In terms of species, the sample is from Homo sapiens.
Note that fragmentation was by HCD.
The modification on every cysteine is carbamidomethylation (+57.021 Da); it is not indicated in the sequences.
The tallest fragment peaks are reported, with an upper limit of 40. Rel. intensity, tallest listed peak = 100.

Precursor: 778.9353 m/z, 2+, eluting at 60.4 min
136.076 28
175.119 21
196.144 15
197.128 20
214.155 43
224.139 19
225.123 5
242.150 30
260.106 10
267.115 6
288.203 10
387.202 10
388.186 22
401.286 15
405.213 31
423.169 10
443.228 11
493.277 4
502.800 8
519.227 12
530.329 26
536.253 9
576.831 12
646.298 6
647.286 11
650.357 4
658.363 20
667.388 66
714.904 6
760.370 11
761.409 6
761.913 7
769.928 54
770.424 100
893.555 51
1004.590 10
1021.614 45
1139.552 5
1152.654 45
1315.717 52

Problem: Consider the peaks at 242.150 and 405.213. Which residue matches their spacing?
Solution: The gap comes to 163.063. The residue that fits is tyrosine (Y), residue mass 163.063.

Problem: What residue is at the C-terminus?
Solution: R (arginine).

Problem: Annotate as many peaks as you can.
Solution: 175.119 (y(1) +R), 288.203 (y(2) +I), 401.286 (y(3) +I), 530.329 (y(4) +E), 667.388 (y(5) +H), 893.555 (y(7) +LL), 1021.614 (y(8) +Q), 1152.654 (y(9) +M), 576.831 (y(9)(2+)), 1315.717 (y(10) +Y), 658.363 (y(10)(2+)), 714.904 (y(11)(2+) +L), 242.150 (b(2) +QL), 405.213 (b(3) +Y), 536.253 (b(4) +M), 650.357 (y(5)-NH3), 1004.590 (y(8)-NH3), 502.800 (y(8)-NH3(2+)), 224.139 (b(2)-H2O), 225.123 (b(2)-NH3), 387.202 (b(3)-H2O), 388.186 (b(3)-NH3), 519.227 (b(4)-NH3), 646.298 (b(5)-H2O), 647.286 (b(5)-NH3), 760.370 (b(6)-NH3), 1139.552 (b(9)-NH3), 214.155 (a(2)), 769.928 (p-H2O(2+)), 770.424 (p-NH3(2+)), 260.106 (int(MQ)), 423.169 (int(YMQ)), 493.277 (int(LLHE)), 136.076 (immonium Y)

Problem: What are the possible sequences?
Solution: QLYMQLLHEIIR
Probability: 0.99
Alternative assignments: -

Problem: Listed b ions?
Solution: b2, b3 and b4.